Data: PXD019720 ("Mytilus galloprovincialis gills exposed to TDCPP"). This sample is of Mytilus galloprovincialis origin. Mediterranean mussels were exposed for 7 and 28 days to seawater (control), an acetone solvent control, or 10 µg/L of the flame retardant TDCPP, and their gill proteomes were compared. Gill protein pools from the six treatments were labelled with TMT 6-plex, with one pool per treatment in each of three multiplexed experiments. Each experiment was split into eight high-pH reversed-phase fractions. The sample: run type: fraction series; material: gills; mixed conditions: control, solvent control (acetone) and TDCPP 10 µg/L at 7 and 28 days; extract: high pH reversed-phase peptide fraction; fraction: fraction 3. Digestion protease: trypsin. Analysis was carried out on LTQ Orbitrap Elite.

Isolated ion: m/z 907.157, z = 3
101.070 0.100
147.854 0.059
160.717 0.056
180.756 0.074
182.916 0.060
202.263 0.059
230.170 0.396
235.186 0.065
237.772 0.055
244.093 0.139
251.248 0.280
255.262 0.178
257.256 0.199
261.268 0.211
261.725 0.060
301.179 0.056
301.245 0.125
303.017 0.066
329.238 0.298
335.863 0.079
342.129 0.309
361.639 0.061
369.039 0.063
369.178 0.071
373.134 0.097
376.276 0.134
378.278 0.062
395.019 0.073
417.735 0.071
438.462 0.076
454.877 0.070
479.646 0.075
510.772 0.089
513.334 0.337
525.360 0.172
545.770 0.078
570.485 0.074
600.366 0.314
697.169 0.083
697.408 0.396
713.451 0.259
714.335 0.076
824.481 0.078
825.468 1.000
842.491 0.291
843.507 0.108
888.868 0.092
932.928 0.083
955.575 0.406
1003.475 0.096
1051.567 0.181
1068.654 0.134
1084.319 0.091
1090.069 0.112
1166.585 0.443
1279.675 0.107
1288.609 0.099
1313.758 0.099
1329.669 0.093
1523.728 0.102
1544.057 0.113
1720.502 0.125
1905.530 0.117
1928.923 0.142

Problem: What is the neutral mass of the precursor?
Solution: It is 2718.449 Da, since (m/z − 1.00728) × 3 gives that value.

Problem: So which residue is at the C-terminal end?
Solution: Residue: lysine (K).

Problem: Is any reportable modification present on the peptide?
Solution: Yes; a TMT 6/10/11-plex tag on the N-terminus and a TMT 6/10/11-plex tag on K20.

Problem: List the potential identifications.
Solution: [+229.1629]-VPVGDQPEDIEDQIIELSHK[+229.1629]
Estimated confidence: 0.99
Could also be: none close

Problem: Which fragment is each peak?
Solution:
376.276: y1
513.334: y2
600.366: y3
713.451: y4
842.491: y5
955.575: y6
1068.654: y7
329.238: b1
525.360: b3
697.408: b5
825.468: b6
1051.567: b8
1166.585: b9
1279.675: b10
1523.728: b12
824.481: y5-H2O
301.245: a1
244.093: internal DQ
342.129: internal PED
369.178: internal PVGD
373.134: internal EDQ
101.070: immonium Q
230.170: cleaved tag

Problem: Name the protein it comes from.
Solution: dynamin GTPase (MGAL_10B014411, A0A8B6E6Z9), residues 155 to 174 (other genes whose proteins hold it: 1).

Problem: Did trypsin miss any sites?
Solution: There are none.

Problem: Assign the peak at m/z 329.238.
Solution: m/z 329.238 = b1; the first residue (V), charge 1+.